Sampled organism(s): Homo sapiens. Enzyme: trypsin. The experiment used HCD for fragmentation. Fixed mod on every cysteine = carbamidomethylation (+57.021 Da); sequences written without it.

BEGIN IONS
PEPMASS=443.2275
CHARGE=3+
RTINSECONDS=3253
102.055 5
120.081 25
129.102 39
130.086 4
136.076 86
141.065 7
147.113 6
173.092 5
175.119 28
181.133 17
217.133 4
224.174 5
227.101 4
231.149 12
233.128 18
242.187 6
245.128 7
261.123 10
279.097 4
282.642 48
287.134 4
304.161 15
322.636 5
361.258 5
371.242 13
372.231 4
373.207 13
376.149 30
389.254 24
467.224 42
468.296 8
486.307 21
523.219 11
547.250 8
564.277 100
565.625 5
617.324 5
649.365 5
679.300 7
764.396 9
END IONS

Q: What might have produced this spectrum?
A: KLFPYDPYER, very strong

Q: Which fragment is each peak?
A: y1 (175.119); y2 (304.161); y3 (467.224); y4 (564.277); y4++ (282.642); y5 (679.300); b2 (242.187); b3 (389.254); b4 (486.307); b5 (649.365); b6 (764.396); y2-NH3 (287.134); y4-NH3 (547.250); b2-H2O (224.174); b3-H2O (371.242); b3-NH3 (372.231); b4-H2O (468.296); a3 (361.258); int(FP-CO) (217.133); int(PY-CO) (233.128); int(FP) (245.128); int(PY) (261.123); int(YD) (279.097); int(PYD) (376.149); int(FPYD) (523.219); E immonium (102.055); F immonium (120.081); Y immonium (136.076)

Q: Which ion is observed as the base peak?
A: m/z 564.277, ion y4, the last 4 residues (PYER), charge 1+.

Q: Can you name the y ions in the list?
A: y1, y2, y3, y4 and y5.